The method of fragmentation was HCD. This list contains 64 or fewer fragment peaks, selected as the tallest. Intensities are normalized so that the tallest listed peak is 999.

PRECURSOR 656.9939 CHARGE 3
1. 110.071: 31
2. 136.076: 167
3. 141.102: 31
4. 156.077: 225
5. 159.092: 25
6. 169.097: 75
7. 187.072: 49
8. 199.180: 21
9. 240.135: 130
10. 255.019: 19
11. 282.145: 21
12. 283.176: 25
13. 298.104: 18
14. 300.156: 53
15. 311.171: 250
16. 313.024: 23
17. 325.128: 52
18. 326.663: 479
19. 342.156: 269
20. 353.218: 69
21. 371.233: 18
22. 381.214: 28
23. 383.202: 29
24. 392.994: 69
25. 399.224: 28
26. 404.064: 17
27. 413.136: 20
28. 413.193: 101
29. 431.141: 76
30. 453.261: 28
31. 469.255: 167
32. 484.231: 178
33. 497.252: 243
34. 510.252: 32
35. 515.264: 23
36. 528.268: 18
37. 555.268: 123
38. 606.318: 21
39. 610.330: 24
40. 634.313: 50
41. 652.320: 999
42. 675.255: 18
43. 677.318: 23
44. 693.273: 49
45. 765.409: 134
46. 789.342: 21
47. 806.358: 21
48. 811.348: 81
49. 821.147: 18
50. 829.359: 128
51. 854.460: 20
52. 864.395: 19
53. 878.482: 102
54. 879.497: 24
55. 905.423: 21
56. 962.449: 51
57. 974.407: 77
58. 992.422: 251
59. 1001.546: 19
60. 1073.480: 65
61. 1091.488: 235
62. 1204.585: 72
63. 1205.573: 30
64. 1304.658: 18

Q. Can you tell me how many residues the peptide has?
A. A total of 18 residues.

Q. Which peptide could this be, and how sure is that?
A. EGLVEGEDYVLLPAAAWH
Estimated probability: 99%

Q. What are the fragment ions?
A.
- 156.077: y1
- 342.156: y2
- 413.193: y3
- 484.231: y4
- 555.268: y5
- 652.320: y6
- 326.663: y6++
- 765.409: y7
- 383.202: y7++
- 878.482: y8
- 187.072: b2
- 300.156: b3
- 399.224: b4
- 528.268: b5
- 829.359: b8
- 992.422: b9
- 1091.488: b10
- 1204.585: b11
- 282.145: b3-H2O
- 381.214: b4-H2O
- 510.252: b5-H2O
- 811.348: b8-H2O
- 974.407: b9-H2O
- 1073.480: b10-H2O
- 141.102: int(PA-CO)
- 169.097: int(PA)
- 240.135: int(PAA)
- 311.171: int(PAAA)
- 353.218: int(LPAA)
- 431.141: int(EGED)
- 497.252: int(PAAAW)
- 110.071: Imm-H
- 136.076: Imm-Y
- 159.092: Imm-W

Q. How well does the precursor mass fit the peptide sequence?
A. That is an error of -1.5 ppm, since the calculated m/z is 656.9949.

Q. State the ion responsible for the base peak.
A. m/z: 652.320 | Ion: y6 | Description: the last 6 residues (PAAAWH), charge 1+

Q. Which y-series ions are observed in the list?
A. y1, y2, y3, y4, y5, y6, y7 and y8.

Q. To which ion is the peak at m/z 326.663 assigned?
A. m/z 326.663 is y6++: the last 6 residues (PAAAWH), charge 2+.